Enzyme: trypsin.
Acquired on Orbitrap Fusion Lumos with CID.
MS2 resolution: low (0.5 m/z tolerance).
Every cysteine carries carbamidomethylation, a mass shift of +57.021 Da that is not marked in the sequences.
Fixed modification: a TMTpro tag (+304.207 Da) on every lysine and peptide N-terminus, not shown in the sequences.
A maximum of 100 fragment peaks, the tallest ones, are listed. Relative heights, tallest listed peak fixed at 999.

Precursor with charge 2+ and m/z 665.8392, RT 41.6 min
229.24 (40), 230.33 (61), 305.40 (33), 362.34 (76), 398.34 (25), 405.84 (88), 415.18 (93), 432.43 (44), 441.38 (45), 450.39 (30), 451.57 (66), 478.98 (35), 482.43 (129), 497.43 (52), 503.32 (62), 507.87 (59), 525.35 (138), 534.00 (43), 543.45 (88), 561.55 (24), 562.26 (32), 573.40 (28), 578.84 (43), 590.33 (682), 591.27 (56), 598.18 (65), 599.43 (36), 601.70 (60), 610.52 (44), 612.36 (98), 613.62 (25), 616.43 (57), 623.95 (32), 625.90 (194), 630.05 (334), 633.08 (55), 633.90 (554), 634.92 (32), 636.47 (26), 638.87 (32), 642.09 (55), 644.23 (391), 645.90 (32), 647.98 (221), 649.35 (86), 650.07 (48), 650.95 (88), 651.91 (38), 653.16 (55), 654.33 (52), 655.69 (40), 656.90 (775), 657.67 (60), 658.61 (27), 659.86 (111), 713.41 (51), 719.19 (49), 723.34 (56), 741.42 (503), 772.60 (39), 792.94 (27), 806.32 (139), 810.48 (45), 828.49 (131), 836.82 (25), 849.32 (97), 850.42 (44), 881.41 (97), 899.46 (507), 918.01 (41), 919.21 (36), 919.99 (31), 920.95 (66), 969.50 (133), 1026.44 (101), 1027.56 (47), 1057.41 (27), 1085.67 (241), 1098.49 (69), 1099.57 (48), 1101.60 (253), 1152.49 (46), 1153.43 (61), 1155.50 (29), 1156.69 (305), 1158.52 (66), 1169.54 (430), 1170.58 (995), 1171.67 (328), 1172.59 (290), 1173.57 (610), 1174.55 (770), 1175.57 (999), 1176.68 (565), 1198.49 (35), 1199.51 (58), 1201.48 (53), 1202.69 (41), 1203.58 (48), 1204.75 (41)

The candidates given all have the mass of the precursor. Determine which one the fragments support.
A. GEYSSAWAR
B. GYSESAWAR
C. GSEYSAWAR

GYSESAWAR, candidate B.

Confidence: near certain
Fragment annotation: y(3) = 432.43 | y(4) = 503.32 | y(5) = 590.33 | y(7) = 806.32 | y(8) = 969.50 | b(1) = 362.34 | b(2) = 525.35 | b(3) = 612.36 | b(4) = 741.42 | b(5) = 828.49 | b(6) = 899.46 | b(7) = 1085.67 | b(8) = 1156.69 | y(2)-NH3 = 229.24 | y(3)-NH3 = 415.18 | y(5)-NH3 = 573.40 | b(4)-H2O = 723.34 | b(5)-H2O = 810.48 | b(6)-H2O = 881.41 | a(2) = 497.43 | a(4) = 713.41 | p-H2O²⁺ = 656.90 | y(5) iso1 = 591.27